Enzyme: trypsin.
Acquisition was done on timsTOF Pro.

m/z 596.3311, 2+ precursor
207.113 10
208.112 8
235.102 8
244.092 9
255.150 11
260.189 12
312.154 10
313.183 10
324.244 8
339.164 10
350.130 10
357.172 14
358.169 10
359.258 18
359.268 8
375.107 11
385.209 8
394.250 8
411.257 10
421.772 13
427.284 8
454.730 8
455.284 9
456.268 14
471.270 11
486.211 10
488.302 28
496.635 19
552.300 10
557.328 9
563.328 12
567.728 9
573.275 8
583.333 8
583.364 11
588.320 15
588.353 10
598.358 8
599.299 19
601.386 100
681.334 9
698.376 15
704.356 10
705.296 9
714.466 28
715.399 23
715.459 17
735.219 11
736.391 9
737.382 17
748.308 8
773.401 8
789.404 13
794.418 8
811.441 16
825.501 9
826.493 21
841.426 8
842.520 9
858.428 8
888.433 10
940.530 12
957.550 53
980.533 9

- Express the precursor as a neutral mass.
  With 1.00728 as the proton mass, (m/z − 1.00728) × 2 = 1190.648 Da.

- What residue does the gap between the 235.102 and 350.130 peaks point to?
  The gap amounts to 115.028; the matching residue is aspartate (D) at residue mass 115.027.

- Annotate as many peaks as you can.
  260.189 y2 | 359.268 y3 | 488.302 y4 | 601.386 y5 | 714.466 y6 | 842.520 y7 | 421.772 y7^2 | 957.550 y8 | 235.102 b2 | 350.130 b3 | 704.356 b6 | 471.270 y4-NH3 | 583.364 y5-H2O | 825.501 y7-NH3 | 940.530 y8-NH3 | 207.113 a2 | 357.172 internal DQI | 455.284 internal ILEV

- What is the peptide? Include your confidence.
  1. SFDQILEVLK | firm, 99%

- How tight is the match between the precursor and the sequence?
  The error is -5.9 ppm relative to the theoretical m/z of 596.3346.

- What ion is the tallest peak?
  That's y5 at m/z 601.386, in other words the last 5 residues (LEVLK), charge 1+.

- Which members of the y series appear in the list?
  y2, y3, y4, y5, y6, y7 and y8.

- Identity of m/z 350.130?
  Peak m/z 350.130 -> b3: the first 3 residues (SFD), charge 1+.